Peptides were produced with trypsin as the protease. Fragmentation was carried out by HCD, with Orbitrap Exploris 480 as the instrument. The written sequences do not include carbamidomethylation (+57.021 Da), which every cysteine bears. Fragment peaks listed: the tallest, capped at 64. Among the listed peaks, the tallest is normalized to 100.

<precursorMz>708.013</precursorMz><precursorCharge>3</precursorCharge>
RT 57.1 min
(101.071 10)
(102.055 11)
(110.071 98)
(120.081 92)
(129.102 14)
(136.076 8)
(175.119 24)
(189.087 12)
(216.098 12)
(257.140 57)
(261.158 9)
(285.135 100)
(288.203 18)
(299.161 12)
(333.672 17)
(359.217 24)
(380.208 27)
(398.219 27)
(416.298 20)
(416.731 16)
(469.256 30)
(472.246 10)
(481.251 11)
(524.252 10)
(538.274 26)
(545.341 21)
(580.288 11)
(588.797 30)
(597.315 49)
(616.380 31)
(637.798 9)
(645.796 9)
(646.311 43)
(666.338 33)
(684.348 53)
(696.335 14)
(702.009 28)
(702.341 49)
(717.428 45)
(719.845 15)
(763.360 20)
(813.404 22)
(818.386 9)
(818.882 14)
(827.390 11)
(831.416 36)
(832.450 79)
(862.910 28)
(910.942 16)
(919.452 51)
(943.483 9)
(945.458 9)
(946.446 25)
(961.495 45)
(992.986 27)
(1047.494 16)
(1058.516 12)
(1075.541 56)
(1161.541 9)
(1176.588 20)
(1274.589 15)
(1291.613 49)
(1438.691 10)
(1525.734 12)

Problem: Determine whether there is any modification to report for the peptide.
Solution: Yes. What should be reported: deamidation on N8.

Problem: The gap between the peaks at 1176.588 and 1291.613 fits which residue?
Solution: Between the peaks lies a gap of 115.025, matching asparagine (N) with deamidation, for which the residue mass is 115.027.

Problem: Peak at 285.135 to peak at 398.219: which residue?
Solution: For a gap of 113.084, the match is leucine or isoleucine (L/I), with residue mass 113.084.

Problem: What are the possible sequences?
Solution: HFLAQSFN[Deamidated]TNEDTAEKLR [secure, 99%]

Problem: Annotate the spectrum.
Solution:
175.119 → y1
288.203 → y2
416.298 → y3
545.341 → y4
616.380 → y5
717.428 → y6
359.217 → y6++
832.450 → y7
416.731 → y7++
961.495 → y8
481.251 → y8++
1075.541 → y9
538.274 → y9++
1176.588 → y10
588.797 → y10++
1291.613 → y11
646.311 → y11++
1438.691 → y12
719.845 → y12++
763.360 → y13++
827.390 → y14++
862.910 → y15++
919.452 → y16++
992.986 → y17++
285.135 → b2
398.219 → b3
469.256 → b4
597.315 → b5
299.161 → b5++
684.348 → b6
831.416 → b7
946.446 → b8
1047.494 → b9
524.252 → b9++
1161.541 → b10
645.796 → b11++
943.483 → y8-H2O
472.246 → y8-H2O++
1058.516 → y9-NH3
1274.589 → y11-NH3
637.798 → y11-NH3++
818.386 → y14-H2O++
818.882 → y14-NH3++
910.942 → y16-NH3++
380.208 → b3-H2O
580.288 → b5-NH3
666.338 → b6-H2O
333.672 → b6-H2O++
813.404 → b7-H2O
257.140 → a2
702.009 → precursor-H2O+++
702.341 → precursor-NH3+++
216.098 → int(QS)
261.158 → int(FL)
101.071 → immonium Q
102.055 → immonium E
110.071 → immonium H
120.081 → immonium F

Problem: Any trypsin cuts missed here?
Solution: n = 1; after K16.

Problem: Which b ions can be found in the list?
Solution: b2, b3, b4, b5, b6, b7, b8, b9, b10 and b11.

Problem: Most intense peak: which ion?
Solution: The m/z 285.135 peak is b2, meaning the first 2 residues (HF), charge 1+.

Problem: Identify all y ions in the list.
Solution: y1, y2, y3, y4, y5, y6, y7, y8, y9, y10, y11, y12, y13, y14, y15, y16 and y17.